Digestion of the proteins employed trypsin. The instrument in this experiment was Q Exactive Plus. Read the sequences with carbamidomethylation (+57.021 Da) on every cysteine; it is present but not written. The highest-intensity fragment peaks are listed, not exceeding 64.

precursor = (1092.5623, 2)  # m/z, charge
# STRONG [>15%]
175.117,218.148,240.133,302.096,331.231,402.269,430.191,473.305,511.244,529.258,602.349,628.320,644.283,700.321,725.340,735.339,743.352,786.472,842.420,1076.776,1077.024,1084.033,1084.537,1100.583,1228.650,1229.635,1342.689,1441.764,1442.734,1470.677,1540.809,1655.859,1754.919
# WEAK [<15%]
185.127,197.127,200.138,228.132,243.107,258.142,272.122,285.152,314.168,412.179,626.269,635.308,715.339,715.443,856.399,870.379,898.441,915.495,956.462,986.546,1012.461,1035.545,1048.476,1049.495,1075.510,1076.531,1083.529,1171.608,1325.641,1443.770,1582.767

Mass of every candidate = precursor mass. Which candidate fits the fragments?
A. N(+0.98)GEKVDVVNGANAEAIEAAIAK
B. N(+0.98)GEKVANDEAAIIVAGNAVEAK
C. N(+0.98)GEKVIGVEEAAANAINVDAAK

A fits best.

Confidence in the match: 0.98
Annotation: [(218.148, "y2"), (331.231, "y3"), (402.269, "y4"), (473.305, "y5"), (602.349, "y6"), (715.443, "y7"), (786.472, "y8"), (915.495, "y9"), (986.546, "y10"), (1100.583, "y11"), (1171.608, "y12"), (1228.650, "y13"), (1342.689, "y14"), (1441.764, "y15"), (1540.809, "y16"), (1655.859, "y17"), (1754.919, "y18"), (302.096, "b3"), (430.191, "b4"), (529.258, "b5"), (644.283, "b6"), (743.352, "b7"), (842.420, "b8"), (956.462, "b9"), (1084.537, "b11"), (635.308, "b13^2+"), (735.339, "b15^2+"), (1582.767, "b16"), (856.399, "b17^2+"), (200.138, "y2-18"), (1325.641, "y14-17"), (412.179, "b4-18"), (511.244, "b5-18"), (626.269, "b6-18"), (725.340, "b7-18"), (1083.529, "precursor-18^2+"), (1084.033, "precursor-17^2+"), (185.127, "int AI"), (240.133, "int EK-18"), (243.107, "int NGA"), (258.142, "int EK"), (272.122, "int AEA"), (314.168, "int VDV")]